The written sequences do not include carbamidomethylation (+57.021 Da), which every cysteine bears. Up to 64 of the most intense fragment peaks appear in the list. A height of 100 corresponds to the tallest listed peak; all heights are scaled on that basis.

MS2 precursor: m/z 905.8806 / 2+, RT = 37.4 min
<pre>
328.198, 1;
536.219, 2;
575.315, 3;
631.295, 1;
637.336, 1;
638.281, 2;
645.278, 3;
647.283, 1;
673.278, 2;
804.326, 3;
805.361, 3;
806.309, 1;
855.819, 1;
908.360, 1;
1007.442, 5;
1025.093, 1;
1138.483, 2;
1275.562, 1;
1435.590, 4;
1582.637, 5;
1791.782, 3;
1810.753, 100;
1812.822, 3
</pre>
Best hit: IDFCHMMADDETLGR
How sure: 99%
Modified residues: only the fixed ones
Molecular formula: C74H115N21O26S3
Calculated monoisotopic mass: 1809.7484 Da
Share of listed intensity explained: 88%
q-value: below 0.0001
From protein: GNAT-family holdfast biogenesis protein HfsK (hfsK, A0A0H3CE47)
Annotation: 328.198 = y3-NH3, 536.219 = b4, 575.315 = y5, 638.281 = y11++, 673.278 = b5, 804.326 = b6, 805.361 = y7, 1007.442 = y9, 1138.483 = y10, 1275.562 = y11, 1435.590 = y12, 1582.637 = y13, 1810.753 = precursor

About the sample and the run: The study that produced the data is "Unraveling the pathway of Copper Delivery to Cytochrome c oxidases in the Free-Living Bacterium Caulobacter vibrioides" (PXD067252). Source organism: Caulobacter vibrioides NA1000. Peptides were produced with trypsin as the protease. Spectra from timsTOF Pro.